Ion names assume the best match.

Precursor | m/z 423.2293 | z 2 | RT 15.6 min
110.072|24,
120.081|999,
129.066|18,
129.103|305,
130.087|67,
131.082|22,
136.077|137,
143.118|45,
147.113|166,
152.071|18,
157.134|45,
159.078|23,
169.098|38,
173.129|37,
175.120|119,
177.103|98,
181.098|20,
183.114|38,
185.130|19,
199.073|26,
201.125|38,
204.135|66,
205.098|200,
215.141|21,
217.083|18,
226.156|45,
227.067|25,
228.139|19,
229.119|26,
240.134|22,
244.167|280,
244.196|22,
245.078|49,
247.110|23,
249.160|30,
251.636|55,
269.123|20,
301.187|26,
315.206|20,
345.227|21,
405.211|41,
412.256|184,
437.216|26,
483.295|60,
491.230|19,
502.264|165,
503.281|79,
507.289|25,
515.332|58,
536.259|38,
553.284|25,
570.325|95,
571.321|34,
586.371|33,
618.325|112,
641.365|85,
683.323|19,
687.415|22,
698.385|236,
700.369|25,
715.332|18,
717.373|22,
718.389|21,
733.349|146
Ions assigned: 147.113 [y1]; 244.167 [y2]; 315.206 [y3]; 412.256 [y4]; 483.295 [y5]; 570.325 [y6]; 641.365 [y7]; 698.385 [y8]; 205.098 [b2]; 129.103 [y1-H2O]; 130.087 [y1-NH3]; 226.156 [y2-H2O]; 177.103 [a2]; 129.066 [internal GA]; 131.082 [internal AS-CO]; 159.078 [internal AS]; 169.098 [internal AP]; 240.134 [internal APA]; 120.081 [immonium F]
ID: FGASAPAPK
Confidence in the match: very strong, 99%
Elemental formula: C39H60N10O11
Calculated mass: 844.4443 Da
Explained intensity: 61%
Order not fixed by the main ion series: none

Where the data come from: Protease for the digest: trypsin. Frag. method: HCD.